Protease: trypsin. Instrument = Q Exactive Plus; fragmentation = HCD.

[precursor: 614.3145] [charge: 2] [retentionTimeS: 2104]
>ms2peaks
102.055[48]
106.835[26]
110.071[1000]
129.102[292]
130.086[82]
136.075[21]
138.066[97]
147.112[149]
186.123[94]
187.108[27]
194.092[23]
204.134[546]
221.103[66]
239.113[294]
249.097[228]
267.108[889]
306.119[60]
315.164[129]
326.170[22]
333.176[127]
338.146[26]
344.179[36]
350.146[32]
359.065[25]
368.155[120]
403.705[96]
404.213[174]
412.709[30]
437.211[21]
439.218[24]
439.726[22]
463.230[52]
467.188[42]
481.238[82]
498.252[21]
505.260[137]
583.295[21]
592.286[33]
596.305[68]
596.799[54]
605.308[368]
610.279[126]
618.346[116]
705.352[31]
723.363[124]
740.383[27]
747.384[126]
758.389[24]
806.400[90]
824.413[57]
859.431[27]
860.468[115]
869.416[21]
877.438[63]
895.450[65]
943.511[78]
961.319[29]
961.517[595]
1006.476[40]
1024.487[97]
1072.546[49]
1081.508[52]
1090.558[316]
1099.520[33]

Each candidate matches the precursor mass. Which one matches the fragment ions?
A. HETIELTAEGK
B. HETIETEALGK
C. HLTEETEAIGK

Best fit: A
A count of matched b and y ions gives 20 for A, 13 for B and 9 for C.

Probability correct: 0.99
Annotated peaks: y(1) +K at 147.112, y(2) +G at 204.134, y(3) +E at 333.176, y(4) +A at 404.213, y(5) +T at 505.260, y(6) +L at 618.346, y(7) +E at 747.384, y(8) +I at 860.468, y(9) +T at 961.517, y(10) +E at 1090.558, b(2) +HE at 267.108, b(3) +T at 368.155, b(4) +I at 481.238, b(5) +E at 610.279, b(6) +L at 723.363, b(7) +T at 824.413, b(7)^2 at 412.709, b(8) +A at 895.450, b(9) +E at 1024.487, b(10) +G at 1081.508, y(1)-H2O at 129.102, y(1)-NH3 at 130.086, y(2)-H2O at 186.123, y(2)-NH3 at 187.108, y(3)-H2O at 315.164, y(9)-H2O at 943.511, y(10)-H2O at 1072.546, b(2)-H2O at 249.097, b(3)-H2O at 350.146, b(4)-H2O at 463.230, b(6)-H2O at 705.352, b(7)-H2O at 806.400, b(7)-H2O^2 at 403.705, b(8)-H2O at 877.438, b(8)-H2O^2 at 439.218, b(9)-H2O at 1006.476, a(2) at 239.113, prec-H2O^2 at 605.308, int(ETI-H2O) at 326.170, int(ETI) at 344.179, E immonium at 102.055, H immonium at 110.071